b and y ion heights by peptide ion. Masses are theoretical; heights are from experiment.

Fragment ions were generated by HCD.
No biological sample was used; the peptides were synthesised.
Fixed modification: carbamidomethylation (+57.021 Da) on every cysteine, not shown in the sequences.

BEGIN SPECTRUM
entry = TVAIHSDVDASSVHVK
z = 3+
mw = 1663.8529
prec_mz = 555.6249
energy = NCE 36
|| m/z || I || assignment ||
|| 1280.623 || 100 || y(12) ||
|| 1143.564 || 640 || y(11) ||
|| 1056.532 || 260 || y(10) ||
|| 1009.495 || 40 || b(10) ||
|| 941.505 || 170 || y(9) ||
|| 938.458 || 320 || b(9) ||
|| 842.437 || 470 || y(8) ||
|| 823.431 || 60 || b(8) ||
|| 732.876 || 250 || y(14)(2+) ||
|| 727.410 || 530 || y(7) ||
|| 724.362 || 310 || b(7) ||
|| 697.357 || 110 || y(13)(2+) ||
|| 656.373 || 790 || y(6) ||
|| 640.815 || 930 || y(12)(2+) ||
|| 609.336 || 30 || b(6) ||
|| 569.341 || 410 || y(5) ||
|| 522.303 || 170 || b(5) ||
|| 482.309 || 200 || y(4) ||
|| 469.733 || 40 || b(9)(2+) ||
|| 421.722 || 20 || y(8)(2+) ||
|| 385.245 || 30 || b(4) ||
|| 383.240 || 850 || y(3) ||
|| 362.685 || 30 || b(7)(2+) ||
|| 328.690 || 130 || y(6)(2+) ||
|| 285.174 || 30 || y(5)(2+) ||
|| 272.160 || 320 || b(3) ||
|| 246.181 || 400 || y(2) ||
|| 201.123 || 1000 || b(2) ||
|| 147.113 || 210 || y(1) ||
END SPECTRUM

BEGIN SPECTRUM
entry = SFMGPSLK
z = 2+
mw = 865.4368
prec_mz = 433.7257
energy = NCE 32
|| m/z || I || assignment ||
|| 779.412 || 39 || y(7) ||
|| 632.344 || 1000 || y(6) ||
|| 501.303 || 627 || y(5) ||
|| 444.282 || 216 || y(4) ||
|| 347.229 || 39 || y(3) ||
|| 260.197 || 98 || y(2) ||
|| 235.108 || 294 || b(2) ||
|| 147.113 || 78 || y(1) ||
END SPECTRUM

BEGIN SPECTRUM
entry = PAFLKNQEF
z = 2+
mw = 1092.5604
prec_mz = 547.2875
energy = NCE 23
|| m/z || I || assignment ||
|| 996.515 || 310 || y(8) ||
|| 928.489 || 220 || b(8) ||
|| 925.478 || 800 || y(7) ||
|| 799.446 || 140 || b(7) ||
|| 778.409 || 310 || y(6) ||
|| 665.325 || 250 || y(5) ||
|| 557.345 || 70 || b(5) ||
|| 537.230 || 70 || y(4) ||
|| 464.748 || 1000 || b(8)(2+) ||
|| 463.243 || 40 || y(7)(2+) ||
|| 429.250 || 200 || b(4) ||
|| 423.187 || 40 || y(3) ||
|| 400.227 || 60 || b(7)(2+) ||
|| 336.197 || 20 || b(6)(2+) ||
|| 316.166 || 290 || b(3) ||
|| 295.129 || 40 || y(2) ||
|| 169.097 || 560 || b(2) ||
|| 166.086 || 570 || y(1) ||
END SPECTRUM

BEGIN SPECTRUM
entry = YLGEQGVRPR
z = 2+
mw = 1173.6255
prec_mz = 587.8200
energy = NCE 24
|| m/z || I || assignment ||
|| 1000.521 || 50 || b(9) ||
|| 903.468 || 210 || b(8) ||
|| 898.485 || 180 || y(8) ||
|| 747.367 || 50 || b(7) ||
|| 712.421 || 180 || y(6) ||
|| 591.277 || 60 || b(5) ||
|| 584.363 || 110 || y(5) ||
|| 506.288 || 140 || y(9)(2+) ||
|| 463.219 || 100 || b(4) ||
|| 449.746 || 340 || y(8)(2+) ||
|| 428.273 || 110 || y(3) ||
|| 421.236 || 40 || y(7)(2+) ||
|| 356.714 || 1000 || y(6)(2+) ||
|| 334.176 || 50 || b(3) ||
|| 277.155 || 220 || b(2) ||
|| 272.172 || 330 || y(2) ||
|| 175.119 || 70 || y(1) ||
END SPECTRUM

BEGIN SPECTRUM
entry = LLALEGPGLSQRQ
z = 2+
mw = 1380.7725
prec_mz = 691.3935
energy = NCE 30
|| m/z || I || assignment ||
|| 1268.696 || 20 || y(12) ||
|| 1155.612 || 280 || y(11) ||
|| 1084.575 || 210 || y(10) ||
|| 971.490 || 580 || y(9) ||
|| 842.448 || 1000 || y(8) ||
|| 785.426 || 500 || y(7) ||
|| 688.374 || 50 || y(6) ||
|| 634.852 || 30 || y(12)(2+) ||
|| 631.352 || 40 || y(5) ||
|| 597.361 || 30 || b(6) ||
|| 578.309 || 50 || y(11)(2+) ||
|| 542.791 || 40 || y(10)(2+) ||
|| 540.339 || 40 || b(5) ||
|| 518.268 || 240 || y(4) ||
|| 486.249 || 40 || y(9)(2+) ||
|| 431.236 || 50 || y(3) ||
|| 421.728 || 90 || y(8)(2+) ||
|| 411.297 || 60 || b(4) ||
|| 393.217 || 90 || y(7)(2+) ||
|| 303.178 || 40 || y(2) ||
|| 298.213 || 660 || b(3) ||
|| 227.175 || 460 || b(2) ||
|| 147.076 || 300 || y(1) ||
END SPECTRUM

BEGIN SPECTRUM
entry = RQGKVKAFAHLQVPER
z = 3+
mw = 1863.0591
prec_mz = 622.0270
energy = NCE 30
|| m/z || I || assignment ||
|| 1096.590 || 77 || y(9) ||
|| 986.589 || 154 || b(9) ||
|| 949.521 || 154 || y(8) ||
|| 878.484 || 308 || y(7) ||
|| 845.481 || 77 || b(15)(2+) ||
|| 768.484 || 77 || b(7) ||
|| 741.425 || 769 || y(6) ||
|| 732.433 || 308 || b(13)(2+) ||
|| 697.447 || 77 || b(6) ||
|| 682.899 || 308 || b(12)(2+) ||
|| 628.341 || 846 || y(5) ||
|| 618.870 || 769 || b(11)(2+) ||
|| 584.317 || 77 || y(10)(2+) ||
|| 569.352 || 77 || b(5) ||
|| 562.328 || 1000 || b(10)(2+) ||
|| 500.283 || 231 || y(4) ||
|| 493.798 || 385 || b(9)(2+) ||
|| 475.264 || 154 || y(8)(2+) ||
|| 458.280 || 154 || b(8)(2+) ||
|| 439.746 || 539 || y(7)(2+) ||
|| 401.214 || 308 || y(3) ||
|| 384.746 || 77 || b(7)(2+) ||
|| 349.227 || 77 || b(6)(2+) ||
|| 175.119 || 385 || y(1) ||
END SPECTRUM

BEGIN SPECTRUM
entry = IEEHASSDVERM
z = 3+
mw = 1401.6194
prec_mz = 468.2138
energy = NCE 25
|| m/z || I || assignment ||
|| 894.399 || 110 || y(8) ||
|| 869.364 || 120 || b(8) ||
|| 823.361 || 140 || y(7) ||
|| 754.337 || 10 || b(7) ||
|| 736.329 || 140 || y(6) ||
|| 667.305 || 30 || b(6) ||
|| 649.297 || 140 || y(5) ||
|| 645.275 || 1000 || y(11)(2+) ||
|| 580.754 || 310 || y(10)(2+) ||
|| 580.273 || 40 || b(5) ||
|| 534.270 || 200 || y(4) ||
|| 516.232 || 210 || y(9)(2+) ||
|| 509.235 || 50 || b(4) ||
|| 435.202 || 350 || y(3) ||
|| 368.668 || 40 || y(6)(2+) ||
|| 334.156 || 50 || b(6)(2+) ||
|| 325.152 || 40 || y(5)(2+) ||
|| 306.159 || 50 || y(2) ||
|| 290.640 || 40 || b(5)(2+) ||
|| 267.639 || 50 || y(4)(2+) ||
|| 255.121 || 30 || b(4)(2+) ||
|| 243.134 || 100 || b(2) ||
|| 150.058 || 30 || y(1) ||
END SPECTRUM

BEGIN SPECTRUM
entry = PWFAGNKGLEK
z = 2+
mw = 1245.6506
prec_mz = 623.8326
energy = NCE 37
|| m/z || I || assignment ||
|| 1149.605 || 150 || y(10) ||
|| 963.526 || 720 || y(9) ||
|| 858.426 || 10 || b(8) ||
|| 816.457 || 510 || y(8) ||
|| 801.404 || 20 || b(7) ||
|| 745.420 || 310 || y(7) ||
|| 574.356 || 150 || y(5) ||
|| 559.266 || 20 || b(5) ||
|| 502.245 || 70 || b(4) ||
|| 482.267 || 20 || y(9)(2+) ||
|| 446.261 || 330 || y(4) ||
|| 431.208 || 140 || b(3) ||
|| 408.732 || 20 || y(8)(2+) ||
|| 389.239 || 20 || y(3) ||
|| 284.139 || 1000 || b(2) ||
|| 276.155 || 60 || y(2) ||
|| 147.113 || 170 || y(1) ||
END SPECTRUM

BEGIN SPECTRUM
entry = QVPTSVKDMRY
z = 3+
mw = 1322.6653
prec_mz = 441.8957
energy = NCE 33
|| m/z || I || assignment ||
|| 999.493 || 340 || y(8) ||
|| 898.445 || 550 || y(7) ||
|| 811.413 || 170 || y(6) ||
|| 712.345 || 480 || y(5) ||
|| 584.250 || 360 || y(4) ||
|| 548.776 || 700 || y(9)(2+) ||
|| 500.250 || 360 || y(8)(2+) ||
|| 469.223 || 1000 || y(3) ||
|| 449.726 || 190 || y(7)(2+) ||
|| 406.210 || 50 || y(6)(2+) ||
|| 356.676 || 100 || y(5)(2+) ||
|| 338.182 || 60 || y(2) ||
|| 228.134 || 310 || b(2) ||
|| 182.081 || 190 || y(1) ||
END SPECTRUM

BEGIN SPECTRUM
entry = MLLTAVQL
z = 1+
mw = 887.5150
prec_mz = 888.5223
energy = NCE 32
|| m/z || I || assignment ||
|| 757.428 || 70 || b(7) ||
|| 629.369 || 350 || b(6) ||
|| 530.301 || 740 || b(5) ||
|| 459.264 || 330 || b(4) ||
|| 359.229 || 140 || y(3) ||
|| 358.216 || 450 || b(3) ||
|| 260.160 || 470 || y(2) ||
|| 245.132 || 1000 || b(2) ||
END SPECTRUM

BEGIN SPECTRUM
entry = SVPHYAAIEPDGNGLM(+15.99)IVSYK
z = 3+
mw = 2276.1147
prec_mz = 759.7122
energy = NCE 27
|| m/z || I || assignment ||
|| 1309.646 || 210 || y(12) ||
|| 1212.593 || 60 || y(11) ||
|| 1180.563 || 10 || b(11) ||
|| 1097.566 || 100 || y(10) ||
|| 1046.014 || 30 || y(19)(2+) ||
|| 1040.544 || 50 || y(9) ||
|| 968.484 || 470 || b(9) ||
|| 926.502 || 150 || y(8) ||
|| 891.430 || 20 || b(17)(2+) ||
|| 869.480 || 50 || y(7) ||
|| 839.441 || 190 || b(8) ||
|| 834.888 || 30 || b(16)(2+) ||
|| 756.396 || 100 || y(6) ||
|| 726.357 || 210 || b(7) ||
|| 719.848 || 10 || y(13)(2+) ||
|| 704.828 || 50 || b(14)(2+) ||
|| 655.320 || 1000 || b(6) ||
|| 609.361 || 50 || y(5) ||
|| 584.283 || 40 || b(5) ||
|| 496.277 || 90 || y(4) ||
|| 484.745 || 30 || b(9)(2+) ||
|| 420.224 || 20 || b(8)(2+) ||
|| 397.208 || 250 || y(3) ||
|| 310.176 || 40 || y(2) ||
|| 187.108 || 40 || b(2) ||
|| 147.113 || 50 || y(1) ||
END SPECTRUM

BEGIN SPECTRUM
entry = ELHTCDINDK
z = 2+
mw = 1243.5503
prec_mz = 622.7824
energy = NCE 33
|| m/z || I || assignment ||
|| 1098.452 || 60 || b(9) ||
|| 1002.431 || 180 || y(8) ||
|| 983.425 || 40 || b(8) ||
|| 869.382 || 90 || b(7) ||
|| 865.372 || 670 || y(7) ||
|| 764.324 || 300 || y(6) ||
|| 756.298 || 160 || b(6) ||
|| 604.294 || 80 || y(5) ||
|| 558.261 || 70 || y(9)(2+) ||
|| 501.719 || 1000 || y(8)(2+) ||
|| 489.267 || 240 || y(4) ||
|| 481.241 || 60 || b(4) ||
|| 380.193 || 380 || b(3) ||
|| 376.183 || 250 || y(3) ||
|| 262.140 || 270 || y(2) ||
|| 243.134 || 40 || b(2) ||
|| 147.113 || 300 || y(1) ||
END SPECTRUM